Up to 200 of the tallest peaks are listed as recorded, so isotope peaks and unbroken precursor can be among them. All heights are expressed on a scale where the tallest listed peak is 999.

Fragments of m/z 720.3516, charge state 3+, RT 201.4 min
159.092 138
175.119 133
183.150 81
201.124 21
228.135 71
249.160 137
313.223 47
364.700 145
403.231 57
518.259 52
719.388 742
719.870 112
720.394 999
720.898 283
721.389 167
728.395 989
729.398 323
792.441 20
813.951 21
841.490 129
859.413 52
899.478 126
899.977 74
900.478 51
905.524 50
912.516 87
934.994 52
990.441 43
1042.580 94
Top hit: VGAIC(cam)GPGFMEQALPIDVER
Conf.: 0.90
Modifications: carbamidomethylation on C5; Chemical formula: C94H151N25O29S2; Cleavages seen: 7 of 19; Protein: DNA mismatch repair protein MutL (mutL, Q88DD1); Position in protein: 216-235; Organism: Pseudomonas putida
Matched peaks: 175.119: y1; 228.135: b3; 364.700: y6++; 403.231: y3; 518.259: y4; 728.395: y6; 729.398: y6 iso1; 859.413: b9; 912.516: y8

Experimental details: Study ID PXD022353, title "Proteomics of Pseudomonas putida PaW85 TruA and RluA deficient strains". Sample origin: Pseudomonas putida KT2440. Digestion protease: trypsin. Spectra were acquired on LTQ Orbitrap XL.